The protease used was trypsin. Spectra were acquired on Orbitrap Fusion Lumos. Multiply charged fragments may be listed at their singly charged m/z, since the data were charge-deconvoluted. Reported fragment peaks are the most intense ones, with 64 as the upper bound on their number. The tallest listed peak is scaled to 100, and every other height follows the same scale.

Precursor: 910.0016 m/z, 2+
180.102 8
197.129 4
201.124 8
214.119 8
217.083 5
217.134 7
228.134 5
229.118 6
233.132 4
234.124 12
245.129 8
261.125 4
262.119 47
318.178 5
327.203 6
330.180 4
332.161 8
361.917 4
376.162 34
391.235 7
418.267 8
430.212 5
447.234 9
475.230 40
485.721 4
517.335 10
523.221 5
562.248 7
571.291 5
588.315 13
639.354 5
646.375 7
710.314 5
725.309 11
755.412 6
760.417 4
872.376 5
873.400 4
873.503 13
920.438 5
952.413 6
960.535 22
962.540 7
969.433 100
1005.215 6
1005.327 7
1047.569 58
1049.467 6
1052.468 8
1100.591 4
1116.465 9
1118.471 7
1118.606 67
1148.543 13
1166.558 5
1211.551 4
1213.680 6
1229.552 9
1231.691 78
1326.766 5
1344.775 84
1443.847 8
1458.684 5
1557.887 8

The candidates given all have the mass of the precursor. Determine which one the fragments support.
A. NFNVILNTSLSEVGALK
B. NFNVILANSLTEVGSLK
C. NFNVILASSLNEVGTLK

NFNVILASSLNEVGTLK, labeled C. Totals of matched b and y ions: 9 for A, 10 for B and 16 for C.

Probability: 99%
Annotation:
1344.775: y13
1231.691: y12
1118.606: y11
1047.569: y10
262.119: b2
475.230: b4
376.162: b3
960.535: y9
873.503: y8
588.315: b5
234.124: a2
517.335: y5
447.234: a4
1557.887: y15
418.267: y4
201.124: internal SL
214.119: internal NV
1443.847: y14
646.375: y6
229.118: internal EV
755.412: b7-NH3
1213.680: y12-H2O
327.203: internal NVI
571.291: b5-NH3
1326.766: y13-H2O
228.134: internal LN
1100.591: y11-H2O
760.417: y7